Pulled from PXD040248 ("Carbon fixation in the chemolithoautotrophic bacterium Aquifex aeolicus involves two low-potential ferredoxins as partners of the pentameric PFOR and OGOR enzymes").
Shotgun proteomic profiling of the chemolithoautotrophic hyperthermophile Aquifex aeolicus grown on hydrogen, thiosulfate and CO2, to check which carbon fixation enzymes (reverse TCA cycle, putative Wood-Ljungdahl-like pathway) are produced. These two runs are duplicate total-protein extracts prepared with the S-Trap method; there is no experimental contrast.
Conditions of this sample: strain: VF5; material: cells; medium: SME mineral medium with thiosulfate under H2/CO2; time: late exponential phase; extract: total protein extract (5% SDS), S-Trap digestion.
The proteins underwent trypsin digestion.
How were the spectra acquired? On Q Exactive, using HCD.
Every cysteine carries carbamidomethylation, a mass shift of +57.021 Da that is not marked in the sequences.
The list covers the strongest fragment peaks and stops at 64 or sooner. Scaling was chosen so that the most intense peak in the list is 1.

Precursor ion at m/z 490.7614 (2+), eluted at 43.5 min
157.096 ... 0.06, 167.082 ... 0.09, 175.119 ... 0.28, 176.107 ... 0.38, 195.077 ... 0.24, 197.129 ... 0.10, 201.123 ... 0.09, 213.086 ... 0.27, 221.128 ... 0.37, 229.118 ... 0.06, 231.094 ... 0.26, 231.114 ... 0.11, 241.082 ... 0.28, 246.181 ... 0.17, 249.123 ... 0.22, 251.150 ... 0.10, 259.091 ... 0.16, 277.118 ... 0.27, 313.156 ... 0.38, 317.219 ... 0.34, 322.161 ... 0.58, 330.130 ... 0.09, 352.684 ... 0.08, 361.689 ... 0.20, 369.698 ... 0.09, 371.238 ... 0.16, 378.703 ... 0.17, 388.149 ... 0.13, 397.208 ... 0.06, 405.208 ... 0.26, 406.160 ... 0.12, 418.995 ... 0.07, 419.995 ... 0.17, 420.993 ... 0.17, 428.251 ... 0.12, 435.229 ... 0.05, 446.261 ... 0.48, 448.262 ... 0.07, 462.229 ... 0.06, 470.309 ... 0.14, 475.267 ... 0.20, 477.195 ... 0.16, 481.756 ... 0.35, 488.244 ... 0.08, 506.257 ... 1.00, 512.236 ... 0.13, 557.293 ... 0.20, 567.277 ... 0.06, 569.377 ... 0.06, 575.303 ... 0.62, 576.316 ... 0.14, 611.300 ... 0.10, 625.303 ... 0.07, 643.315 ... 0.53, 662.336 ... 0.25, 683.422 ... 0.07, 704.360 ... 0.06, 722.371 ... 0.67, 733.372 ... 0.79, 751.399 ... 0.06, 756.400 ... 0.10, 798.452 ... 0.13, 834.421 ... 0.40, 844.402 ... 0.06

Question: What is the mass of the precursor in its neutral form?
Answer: Applying (m/z − 1.00728) × 2 yields 979.508 Da.

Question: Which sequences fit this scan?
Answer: (pyro)-QILHTTER, very strong

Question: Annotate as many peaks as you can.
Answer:
175.119 → y1
197.129 → a2
313.156 → y5-H2O++
322.161 → y5++
369.698 → y6-H2O++
378.703 → y6++
405.208 → y3
475.267 → b4
481.756 → p-H2O++
488.244 → y4-H2O
506.257 → y4
576.316 → b5
625.303 → y5-H2O
643.315 → y5
756.400 → y6
Probable second peptide in the scan: EEFEEAVK, 2+, precursor 490.73. Ions: y2 246.181, b2 259.091, y3 317.219, b3 406.160, y4 446.261, y5 575.303, y6 722.371